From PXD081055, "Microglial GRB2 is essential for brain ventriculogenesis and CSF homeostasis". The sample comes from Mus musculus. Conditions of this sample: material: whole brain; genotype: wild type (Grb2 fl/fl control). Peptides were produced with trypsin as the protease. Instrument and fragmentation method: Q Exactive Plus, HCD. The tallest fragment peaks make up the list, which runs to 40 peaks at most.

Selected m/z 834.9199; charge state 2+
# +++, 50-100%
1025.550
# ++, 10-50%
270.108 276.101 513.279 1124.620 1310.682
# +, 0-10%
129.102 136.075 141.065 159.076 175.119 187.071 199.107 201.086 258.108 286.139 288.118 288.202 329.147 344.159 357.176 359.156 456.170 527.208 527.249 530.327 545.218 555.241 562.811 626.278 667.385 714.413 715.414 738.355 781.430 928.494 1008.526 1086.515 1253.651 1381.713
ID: ASEAGEVPFNHEILR
Chance of being right: 99%
Formula: C73H113N21O24
Precursor error: -0.9 ppm
Bonds covered: 12 of 14
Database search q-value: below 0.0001
Taxon: Mus musculus
Measured neutral mass: 1667.825 Da
Peaks accounted for:
y(8) 1025.550
y(9) 1124.620
y(11) 1310.682
b(3)-H2O 270.108
y(8)++ 513.279
y(1) 175.119
b(3) 288.118
internal EAG 258.108
b(6) 545.218
y(8)-NH3 1008.526
y(12) 1381.713
b(6)-H2O 527.208
internal GE 187.071
y(10) 1253.651
y(7) 928.494
y(6) 781.430
b(2) 159.076
y(9)++ 562.811
b(4) 359.156
internal GEV 286.139
y(5) 667.385
y(4) 530.327
internal EA 201.086
b(7)-H2O 626.278
internal AGEV 357.176
b(2)-H2O 141.065
internal PFNHEI 738.355
y(2) 288.202